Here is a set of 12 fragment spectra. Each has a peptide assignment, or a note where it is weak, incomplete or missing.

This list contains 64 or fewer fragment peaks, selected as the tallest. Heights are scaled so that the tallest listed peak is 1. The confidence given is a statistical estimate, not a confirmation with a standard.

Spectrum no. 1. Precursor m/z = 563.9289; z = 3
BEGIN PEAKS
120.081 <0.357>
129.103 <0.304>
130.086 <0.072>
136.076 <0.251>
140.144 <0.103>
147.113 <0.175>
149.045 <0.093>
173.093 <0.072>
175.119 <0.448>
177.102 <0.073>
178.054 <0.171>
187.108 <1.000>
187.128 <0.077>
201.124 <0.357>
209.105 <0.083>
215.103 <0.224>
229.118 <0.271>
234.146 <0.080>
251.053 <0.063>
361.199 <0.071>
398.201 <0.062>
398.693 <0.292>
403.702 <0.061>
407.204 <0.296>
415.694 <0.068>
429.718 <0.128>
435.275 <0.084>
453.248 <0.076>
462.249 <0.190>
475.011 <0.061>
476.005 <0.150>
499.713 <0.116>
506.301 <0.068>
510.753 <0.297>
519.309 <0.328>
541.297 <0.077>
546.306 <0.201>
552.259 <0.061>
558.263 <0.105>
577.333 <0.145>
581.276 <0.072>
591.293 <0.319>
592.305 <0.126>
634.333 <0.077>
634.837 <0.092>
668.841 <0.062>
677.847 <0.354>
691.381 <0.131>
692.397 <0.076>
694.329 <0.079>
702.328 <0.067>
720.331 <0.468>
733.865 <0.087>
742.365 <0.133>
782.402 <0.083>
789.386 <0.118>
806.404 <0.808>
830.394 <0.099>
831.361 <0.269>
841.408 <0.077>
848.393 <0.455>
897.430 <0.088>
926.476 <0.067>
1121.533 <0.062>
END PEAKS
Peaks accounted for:
* 175.119 = y1
* 361.199 = y2
* 462.249 = y3
* 591.293 = y4
* 720.331 = y5
* 848.393 = y6
* 209.105 = b2
* 694.329 = b7
* 841.408 = b8
* 702.328 = y5-18
* 830.394 = y6-18
* 831.361 = y6-17
* 415.694 = y6-18(2+)
* 120.081 = immonium F
Matches:
  HAKEGNGFQEETWR selected as M+1 (confidence 95%)
Bond coverage: 8 of 13

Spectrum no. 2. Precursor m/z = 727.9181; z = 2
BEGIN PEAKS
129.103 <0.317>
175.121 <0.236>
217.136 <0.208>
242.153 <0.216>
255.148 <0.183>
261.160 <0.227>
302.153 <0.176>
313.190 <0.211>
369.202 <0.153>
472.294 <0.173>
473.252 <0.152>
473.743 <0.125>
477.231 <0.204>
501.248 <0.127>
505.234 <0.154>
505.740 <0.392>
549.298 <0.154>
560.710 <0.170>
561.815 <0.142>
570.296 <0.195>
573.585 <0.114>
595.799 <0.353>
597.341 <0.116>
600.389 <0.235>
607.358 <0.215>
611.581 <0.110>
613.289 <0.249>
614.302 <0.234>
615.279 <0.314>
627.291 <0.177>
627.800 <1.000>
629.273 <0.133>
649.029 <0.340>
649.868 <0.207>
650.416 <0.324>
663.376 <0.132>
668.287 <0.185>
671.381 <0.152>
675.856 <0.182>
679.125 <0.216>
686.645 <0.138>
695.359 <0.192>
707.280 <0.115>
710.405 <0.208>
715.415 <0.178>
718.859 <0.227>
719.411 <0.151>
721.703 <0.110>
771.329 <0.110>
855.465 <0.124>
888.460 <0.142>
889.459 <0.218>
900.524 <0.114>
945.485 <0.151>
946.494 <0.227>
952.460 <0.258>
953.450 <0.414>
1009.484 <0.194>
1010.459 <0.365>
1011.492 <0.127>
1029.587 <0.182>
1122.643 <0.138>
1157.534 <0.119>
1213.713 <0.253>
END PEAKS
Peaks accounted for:
* 175.121 = y1
* 472.294 = y4
* 600.389 = y5
* 715.415 = y6
* 900.524 = y7
* 1029.587 = y8
* 1213.713 = y10
* 607.358 = y10(2+)
* 671.381 = y11(2+)
* 242.153 = b2
* 313.190 = b3
* 855.465 = b7
* 719.411 = prec-17(2+)
Matches:
  LQALEK(cam)DKPSLR (confidence 75%)

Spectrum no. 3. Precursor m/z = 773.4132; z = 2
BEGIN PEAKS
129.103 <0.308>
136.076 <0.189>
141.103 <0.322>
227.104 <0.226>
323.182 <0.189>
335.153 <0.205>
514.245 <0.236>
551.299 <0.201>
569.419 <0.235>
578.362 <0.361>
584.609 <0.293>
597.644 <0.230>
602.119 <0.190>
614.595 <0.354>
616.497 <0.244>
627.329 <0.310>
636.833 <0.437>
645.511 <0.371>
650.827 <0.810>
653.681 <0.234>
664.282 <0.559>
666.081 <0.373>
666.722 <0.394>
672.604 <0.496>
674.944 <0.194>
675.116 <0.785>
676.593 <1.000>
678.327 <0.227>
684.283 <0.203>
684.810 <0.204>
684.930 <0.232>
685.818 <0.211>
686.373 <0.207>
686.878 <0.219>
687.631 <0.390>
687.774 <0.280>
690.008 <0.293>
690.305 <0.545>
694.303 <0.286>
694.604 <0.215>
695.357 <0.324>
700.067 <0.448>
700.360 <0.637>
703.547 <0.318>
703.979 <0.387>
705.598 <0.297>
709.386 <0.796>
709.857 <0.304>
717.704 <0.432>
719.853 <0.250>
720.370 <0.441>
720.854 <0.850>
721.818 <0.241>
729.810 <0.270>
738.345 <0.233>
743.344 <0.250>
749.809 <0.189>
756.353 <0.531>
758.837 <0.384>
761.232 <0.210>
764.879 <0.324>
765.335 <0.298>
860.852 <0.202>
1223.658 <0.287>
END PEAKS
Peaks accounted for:
* 720.370 = y6
* 1223.658 = y10
* 323.182 = b2
* 551.299 = b4
* 650.827 = b10(2+)
* 700.360 = b11(2+)
* 129.103 = y1-18
* 136.076 = immonium Y
Matches:
  KH(cam)LDKFSSYHVK (confidence 35%)

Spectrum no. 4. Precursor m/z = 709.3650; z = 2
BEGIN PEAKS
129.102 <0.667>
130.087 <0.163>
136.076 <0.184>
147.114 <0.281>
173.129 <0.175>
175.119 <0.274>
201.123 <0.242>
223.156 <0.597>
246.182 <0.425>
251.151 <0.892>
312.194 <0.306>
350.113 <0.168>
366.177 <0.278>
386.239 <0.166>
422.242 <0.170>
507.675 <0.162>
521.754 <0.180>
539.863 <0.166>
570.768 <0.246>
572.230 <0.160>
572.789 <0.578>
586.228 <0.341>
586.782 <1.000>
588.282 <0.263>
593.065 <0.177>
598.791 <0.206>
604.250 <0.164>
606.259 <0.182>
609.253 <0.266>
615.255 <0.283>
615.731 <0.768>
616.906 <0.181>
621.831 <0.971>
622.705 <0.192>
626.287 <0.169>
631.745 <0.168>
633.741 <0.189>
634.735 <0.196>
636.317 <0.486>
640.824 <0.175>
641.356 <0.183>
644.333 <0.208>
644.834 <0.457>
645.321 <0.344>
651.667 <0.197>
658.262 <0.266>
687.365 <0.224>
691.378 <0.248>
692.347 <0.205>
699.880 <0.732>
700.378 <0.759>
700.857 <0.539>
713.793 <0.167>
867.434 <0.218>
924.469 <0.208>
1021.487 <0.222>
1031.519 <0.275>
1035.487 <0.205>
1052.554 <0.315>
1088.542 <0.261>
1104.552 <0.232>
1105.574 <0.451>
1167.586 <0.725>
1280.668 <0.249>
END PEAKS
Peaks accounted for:
* 147.114 = y1
* 246.182 = y2
* 867.434 = y7
* 1052.554 = y8
* 1167.586 = y9
* 1280.668 = y10
* 640.824 = y10(2+)
* 251.151 = b2
* 366.177 = b3
* 1035.487 = b8
* 586.782 = b9(2+)
* 636.317 = b10(2+)
* 129.102 = y1-18
* 130.087 = y1-17
* 223.156 = a2
* 700.857 = prec-17(2+)
* 136.076 = immonium Y
Matches:
  HLDK(cam)FSSYHVK (confidence 70%)

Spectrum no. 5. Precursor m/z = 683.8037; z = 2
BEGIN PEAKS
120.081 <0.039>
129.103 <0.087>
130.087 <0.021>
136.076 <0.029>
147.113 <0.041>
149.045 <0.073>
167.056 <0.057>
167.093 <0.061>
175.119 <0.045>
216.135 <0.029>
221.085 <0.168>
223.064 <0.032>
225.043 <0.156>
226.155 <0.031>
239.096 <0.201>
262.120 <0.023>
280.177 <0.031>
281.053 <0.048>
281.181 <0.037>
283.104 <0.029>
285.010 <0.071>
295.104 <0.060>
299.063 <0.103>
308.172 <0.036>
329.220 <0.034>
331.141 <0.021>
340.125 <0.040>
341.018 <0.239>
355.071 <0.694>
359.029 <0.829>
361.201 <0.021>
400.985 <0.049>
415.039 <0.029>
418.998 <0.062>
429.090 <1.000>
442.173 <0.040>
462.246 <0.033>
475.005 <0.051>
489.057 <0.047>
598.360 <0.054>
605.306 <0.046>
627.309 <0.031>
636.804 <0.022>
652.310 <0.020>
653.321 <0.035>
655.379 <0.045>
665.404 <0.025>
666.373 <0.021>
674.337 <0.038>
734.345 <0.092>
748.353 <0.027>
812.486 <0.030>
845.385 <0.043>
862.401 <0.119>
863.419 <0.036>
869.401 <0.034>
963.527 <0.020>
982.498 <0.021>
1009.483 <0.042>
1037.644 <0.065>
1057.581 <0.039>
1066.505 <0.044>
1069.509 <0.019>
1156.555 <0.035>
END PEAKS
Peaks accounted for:
* 175.119 = y1
* 361.201 = y2
* 462.246 = y3
* 605.306 = y4
* 734.345 = y5
* 862.401 = y6
* 1009.483 = y7
* 1066.505 = y8
* 845.385 = y6-17
* 283.104 = b3-18
* 340.125 = b4-18
* 120.081 = immonium F
Matches:
  EGNGFQEE(me)TWR (confidence 40%)

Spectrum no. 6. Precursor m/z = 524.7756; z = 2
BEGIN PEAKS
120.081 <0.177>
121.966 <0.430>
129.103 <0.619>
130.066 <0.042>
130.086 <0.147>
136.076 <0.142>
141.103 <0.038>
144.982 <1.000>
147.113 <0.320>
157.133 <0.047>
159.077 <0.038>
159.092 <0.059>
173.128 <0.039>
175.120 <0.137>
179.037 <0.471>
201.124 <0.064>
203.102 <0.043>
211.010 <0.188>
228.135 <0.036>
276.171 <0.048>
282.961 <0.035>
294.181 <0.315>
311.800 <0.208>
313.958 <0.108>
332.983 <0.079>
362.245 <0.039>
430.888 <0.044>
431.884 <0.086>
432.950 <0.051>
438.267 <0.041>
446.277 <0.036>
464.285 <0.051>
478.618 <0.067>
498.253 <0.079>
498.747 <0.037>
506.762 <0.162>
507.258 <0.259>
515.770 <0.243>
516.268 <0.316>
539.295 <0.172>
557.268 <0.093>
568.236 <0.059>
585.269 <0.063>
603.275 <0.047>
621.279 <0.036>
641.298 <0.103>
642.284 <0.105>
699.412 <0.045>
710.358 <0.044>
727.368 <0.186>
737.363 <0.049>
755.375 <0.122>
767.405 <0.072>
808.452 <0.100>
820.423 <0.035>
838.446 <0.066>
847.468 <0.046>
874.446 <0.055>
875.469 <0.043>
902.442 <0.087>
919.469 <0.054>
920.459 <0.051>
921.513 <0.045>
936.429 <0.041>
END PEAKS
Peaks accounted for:
* 147.113 = y1
* 294.181 = y2
* 464.285 = y4
* 603.275 = y5
* 920.459 = y8
* 276.171 = b2
* 446.277 = b4
* 585.269 = b5
* 642.284 = b6
* 755.375 = b7
* 902.442 = b8
* 129.103 = y1-18
* 130.086 = y1-17
* 568.236 = b5-17
* 737.363 = b7-18
* 557.268 = a5
* 727.368 = a7
* 874.446 = a8
* 515.770 = prec-18(2+)
* 516.268 = prec-17(2+)
* 120.081 = immonium F
Matches:
  KFVADGIFK with an aluminium ion in place of three protons (+23.958 Da); the site is not settled (confidence 90%)

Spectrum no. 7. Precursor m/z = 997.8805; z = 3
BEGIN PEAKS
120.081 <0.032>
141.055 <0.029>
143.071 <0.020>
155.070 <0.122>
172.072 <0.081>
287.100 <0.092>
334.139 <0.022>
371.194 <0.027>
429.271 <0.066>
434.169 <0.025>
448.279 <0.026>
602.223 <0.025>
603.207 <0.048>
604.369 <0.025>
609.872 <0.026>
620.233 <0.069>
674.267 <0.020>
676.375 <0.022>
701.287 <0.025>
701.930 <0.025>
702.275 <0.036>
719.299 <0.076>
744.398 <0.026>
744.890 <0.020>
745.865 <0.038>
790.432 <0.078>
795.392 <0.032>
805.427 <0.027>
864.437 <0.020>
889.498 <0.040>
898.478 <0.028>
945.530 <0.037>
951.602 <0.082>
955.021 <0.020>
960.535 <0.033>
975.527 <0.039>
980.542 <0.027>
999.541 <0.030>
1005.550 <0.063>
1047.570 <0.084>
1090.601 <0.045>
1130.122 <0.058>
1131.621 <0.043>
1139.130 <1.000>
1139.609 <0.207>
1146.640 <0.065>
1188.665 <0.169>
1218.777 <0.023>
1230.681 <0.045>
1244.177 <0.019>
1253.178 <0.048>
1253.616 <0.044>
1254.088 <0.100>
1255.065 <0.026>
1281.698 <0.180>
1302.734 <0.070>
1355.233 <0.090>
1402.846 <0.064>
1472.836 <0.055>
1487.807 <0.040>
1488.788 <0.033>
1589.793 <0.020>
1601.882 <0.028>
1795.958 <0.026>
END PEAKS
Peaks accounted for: -
Matches: none found

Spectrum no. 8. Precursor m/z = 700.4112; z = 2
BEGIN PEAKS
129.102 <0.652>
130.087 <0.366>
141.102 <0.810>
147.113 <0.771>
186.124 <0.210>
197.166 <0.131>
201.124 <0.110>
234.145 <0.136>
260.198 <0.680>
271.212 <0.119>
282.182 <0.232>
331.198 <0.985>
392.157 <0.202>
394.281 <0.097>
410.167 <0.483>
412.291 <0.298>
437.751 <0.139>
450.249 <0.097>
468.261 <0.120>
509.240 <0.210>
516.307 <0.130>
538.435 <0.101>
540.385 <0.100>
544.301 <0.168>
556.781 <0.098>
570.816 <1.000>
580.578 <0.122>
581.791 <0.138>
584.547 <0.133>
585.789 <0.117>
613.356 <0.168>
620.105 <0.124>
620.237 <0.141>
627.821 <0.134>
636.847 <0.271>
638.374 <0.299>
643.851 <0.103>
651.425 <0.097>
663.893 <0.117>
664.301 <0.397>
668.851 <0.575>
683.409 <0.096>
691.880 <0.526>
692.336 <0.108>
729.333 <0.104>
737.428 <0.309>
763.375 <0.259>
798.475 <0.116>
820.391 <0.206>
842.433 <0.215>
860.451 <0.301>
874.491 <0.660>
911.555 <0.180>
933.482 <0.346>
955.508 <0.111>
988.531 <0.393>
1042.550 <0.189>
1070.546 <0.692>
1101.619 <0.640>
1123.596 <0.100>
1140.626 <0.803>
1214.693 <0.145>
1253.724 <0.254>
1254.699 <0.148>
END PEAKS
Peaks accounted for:
* 147.113 = y1
* 260.198 = y2
* 860.451 = y7
* 988.531 = y8
* 1101.619 = y9
* 1214.693 = y10
* 412.291 = b3
* 540.385 = b4
* 798.475 = b6
* 911.555 = b7
* 1140.626 = b9
* 570.816 = b9(2+)
* 1253.724 = b10
* 129.102 = y1-18
* 130.087 = y1-17
* 842.433 = y7-18
* 282.182 = b2-17
* 394.281 = b3-18
* 651.425 = b5-18
* 1123.596 = b9-17
* 271.212 = a2
Matches:
  K(cam)IIKEEINDIK (confidence 60%)
  (cam)-KIIKEEINDIK (confidence 30%)

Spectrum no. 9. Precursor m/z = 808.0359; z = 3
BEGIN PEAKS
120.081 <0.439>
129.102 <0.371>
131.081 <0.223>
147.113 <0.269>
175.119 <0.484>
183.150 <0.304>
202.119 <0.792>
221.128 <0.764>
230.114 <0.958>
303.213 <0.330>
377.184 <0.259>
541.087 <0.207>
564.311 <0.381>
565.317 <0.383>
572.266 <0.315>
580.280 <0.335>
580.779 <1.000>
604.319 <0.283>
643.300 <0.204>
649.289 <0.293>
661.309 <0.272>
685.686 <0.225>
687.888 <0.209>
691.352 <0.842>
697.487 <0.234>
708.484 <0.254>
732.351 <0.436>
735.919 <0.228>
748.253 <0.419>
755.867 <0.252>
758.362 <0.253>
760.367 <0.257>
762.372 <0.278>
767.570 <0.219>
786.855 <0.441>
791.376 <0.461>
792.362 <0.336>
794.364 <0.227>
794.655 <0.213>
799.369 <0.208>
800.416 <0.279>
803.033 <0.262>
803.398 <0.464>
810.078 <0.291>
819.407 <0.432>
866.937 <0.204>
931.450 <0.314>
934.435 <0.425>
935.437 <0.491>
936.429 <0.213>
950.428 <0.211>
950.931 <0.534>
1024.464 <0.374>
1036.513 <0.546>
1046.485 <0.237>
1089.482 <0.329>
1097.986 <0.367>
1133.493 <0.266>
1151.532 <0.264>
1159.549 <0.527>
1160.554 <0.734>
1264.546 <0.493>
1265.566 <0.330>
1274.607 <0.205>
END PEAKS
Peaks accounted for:
* 147.113 = y1
* 303.213 = y2
* 604.319 = y4
* 819.407 = y6
* 934.435 = y7
* 1159.549 = y9
* 580.280 = y9(2+)
* 230.114 = b2
* 377.184 = b3
* 661.309 = b5
* 129.102 = y1-18
* 643.300 = b5-18
* 131.081 = a1
* 202.119 = a2
* 120.081 = immonium F
* 935.437 = y7 M+1
* 1160.554 = y9 M+1
Matches:
  (cam)-TAFFHVC(cam)TQNPQDSQWDRK (confidence 70%)

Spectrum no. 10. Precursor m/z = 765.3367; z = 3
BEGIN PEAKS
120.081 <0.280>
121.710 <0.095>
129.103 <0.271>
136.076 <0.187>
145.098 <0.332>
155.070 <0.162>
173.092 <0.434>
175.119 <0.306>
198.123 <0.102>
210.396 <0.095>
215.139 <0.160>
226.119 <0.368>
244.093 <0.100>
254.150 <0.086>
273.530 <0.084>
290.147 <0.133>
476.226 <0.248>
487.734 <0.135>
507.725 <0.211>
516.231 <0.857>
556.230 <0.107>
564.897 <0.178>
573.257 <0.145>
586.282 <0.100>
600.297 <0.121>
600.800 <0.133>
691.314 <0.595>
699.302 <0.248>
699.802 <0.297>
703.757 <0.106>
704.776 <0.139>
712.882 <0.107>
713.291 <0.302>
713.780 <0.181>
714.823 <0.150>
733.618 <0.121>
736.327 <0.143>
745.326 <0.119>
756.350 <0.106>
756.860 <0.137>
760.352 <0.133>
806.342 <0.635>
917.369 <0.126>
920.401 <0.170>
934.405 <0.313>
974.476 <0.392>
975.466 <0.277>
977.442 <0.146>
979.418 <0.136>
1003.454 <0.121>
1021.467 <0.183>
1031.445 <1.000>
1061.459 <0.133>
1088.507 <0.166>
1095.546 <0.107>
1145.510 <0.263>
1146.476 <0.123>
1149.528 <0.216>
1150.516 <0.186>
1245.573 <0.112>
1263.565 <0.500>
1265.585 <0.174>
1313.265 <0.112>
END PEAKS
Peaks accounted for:
* 175.119 = y1
* 290.147 = y2
* 476.226 = y3
* 691.314 = y5
* 806.342 = y6
* 934.405 = y7
* 1031.445 = y8
* 516.231 = y8(2+)
* 1145.510 = y9
* 573.257 = y9(2+)
* 1061.459 = y16(2+)
* 173.092 = b2
* 920.401 = b7
* 1021.467 = b8
* 1149.528 = b9
* 1263.565 = b10
* 586.282 = y4-18
* 917.369 = y7-17
* 507.725 = y8-17(2+)
* 979.418 = y15-17(2+)
* 1003.454 = b8-18
* 736.327 = b12-17(2+)
* 145.098 = a2
* 198.123 = int PQ-28
* 226.119 = int PQ
* 244.093 = int QD
* 120.081 = immonium F
Matches:
  TAFFH(cam)VC(cam)TQNPQDSQWDR (confidence 70%)

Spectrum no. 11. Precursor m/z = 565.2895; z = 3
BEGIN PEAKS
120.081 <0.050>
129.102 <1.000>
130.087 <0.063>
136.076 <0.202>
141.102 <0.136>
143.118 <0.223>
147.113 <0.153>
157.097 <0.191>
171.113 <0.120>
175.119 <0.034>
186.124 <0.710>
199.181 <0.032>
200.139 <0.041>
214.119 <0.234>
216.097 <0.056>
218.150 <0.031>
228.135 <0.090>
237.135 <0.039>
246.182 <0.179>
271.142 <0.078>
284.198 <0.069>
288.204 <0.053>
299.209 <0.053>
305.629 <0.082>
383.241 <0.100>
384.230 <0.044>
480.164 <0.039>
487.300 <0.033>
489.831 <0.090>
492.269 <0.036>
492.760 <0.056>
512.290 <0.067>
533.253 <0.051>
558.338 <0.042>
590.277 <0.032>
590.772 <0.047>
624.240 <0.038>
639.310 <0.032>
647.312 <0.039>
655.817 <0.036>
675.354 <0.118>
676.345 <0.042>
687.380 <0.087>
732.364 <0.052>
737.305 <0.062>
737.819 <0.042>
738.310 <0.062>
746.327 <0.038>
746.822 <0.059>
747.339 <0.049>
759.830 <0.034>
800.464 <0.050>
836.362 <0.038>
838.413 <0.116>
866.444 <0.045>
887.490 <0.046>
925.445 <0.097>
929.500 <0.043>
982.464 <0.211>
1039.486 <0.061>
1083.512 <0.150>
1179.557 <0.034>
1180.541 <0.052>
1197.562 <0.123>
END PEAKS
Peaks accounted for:
* 147.113 = y1
* 246.182 = y2
* 383.241 = y3
* 512.290 = y4
* 675.354 = y5
* 838.413 = y6
* 925.445 = y7
* 982.464 = y8
* 1083.512 = y9
* 1197.562 = y10
* 655.817 = y11(2+)
* 214.119 = b2
* 271.142 = b3
* 384.230 = b4
* 129.102 = y1-18
* 130.087 = y1-17
* 533.253 = y9-18(2+)
* 1179.557 = y10-18
* 1180.541 = y10-17
* 590.277 = y10-18(2+)
* 590.772 = y10-17(2+)
* 647.312 = y11-17(2+)
* 732.364 = y13-17(2+)
* 186.124 = a2
* 143.118 = int GL-28
* 157.097 = int VG
* 171.113 = int GL
* 200.139 = int LN-28
* 216.097 = int NT
* 228.135 = int LN
* 237.135 = int HV
* 284.198 = int GLL
* 136.076 = immonium Y
Matches:
  (cam)-GVGLLNTGSYYEHVK (confidence 65%)

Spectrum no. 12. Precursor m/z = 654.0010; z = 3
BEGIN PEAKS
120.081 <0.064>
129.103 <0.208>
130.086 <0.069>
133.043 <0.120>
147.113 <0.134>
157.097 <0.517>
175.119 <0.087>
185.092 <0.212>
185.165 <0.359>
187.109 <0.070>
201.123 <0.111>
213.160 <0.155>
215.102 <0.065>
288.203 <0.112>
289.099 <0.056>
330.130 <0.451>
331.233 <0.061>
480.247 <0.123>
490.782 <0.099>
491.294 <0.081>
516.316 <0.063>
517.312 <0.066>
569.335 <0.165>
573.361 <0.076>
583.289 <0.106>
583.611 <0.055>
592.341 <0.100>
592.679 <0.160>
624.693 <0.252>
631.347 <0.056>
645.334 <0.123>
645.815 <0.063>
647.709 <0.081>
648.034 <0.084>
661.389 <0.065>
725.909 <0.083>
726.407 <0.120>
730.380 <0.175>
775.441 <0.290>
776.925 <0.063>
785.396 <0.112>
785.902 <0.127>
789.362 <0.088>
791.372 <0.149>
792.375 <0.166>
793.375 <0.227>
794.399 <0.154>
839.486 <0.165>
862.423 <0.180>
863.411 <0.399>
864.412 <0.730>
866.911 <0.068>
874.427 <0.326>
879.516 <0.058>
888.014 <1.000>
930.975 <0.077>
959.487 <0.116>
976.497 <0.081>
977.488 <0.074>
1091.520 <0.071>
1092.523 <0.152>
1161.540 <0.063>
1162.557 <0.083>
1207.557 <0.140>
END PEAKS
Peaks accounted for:
* 147.113 = y1
* 331.233 = y3
* 573.361 = y5
* 862.423 = y7
* 959.487 = y8
* 480.247 = y8(2+)
* 1161.540 = y10
* 645.334 = y11(2+)
* 730.380 = y13(2+)
* 794.399 = y14(2+)
* 874.427 = y15(2+)
* 930.975 = y16(2+)
* 213.160 = b2
* 129.103 = y1-18
* 130.086 = y1-17
* 785.396 = y14-18(2+)
* 785.902 = y14-17(2+)
* 185.165 = a2
* 133.043 = immonium C(cam)
Matches:
  VLC(cam)QGLKDSPC(cam)Q(deam)LEALK (confidence 99%)
Bond coverage: 11 of 16

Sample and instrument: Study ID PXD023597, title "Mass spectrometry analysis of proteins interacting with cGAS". The analysed material came from Homo sapiens. Cell lysates immunoprecipitated with S-protein agarose; eluates separated by SDS-PAGE, whole lane cut into 2-mm slices, trypsin-digested, analysed by LC-MS/MS on an Orbitrap Elite; searched with Proteome Discoverer 2.3 against human UniProt. Digestion protease: trypsin. Peptides were fragmented with HCD and the spectra were recorded on LTQ Orbitrap Elite.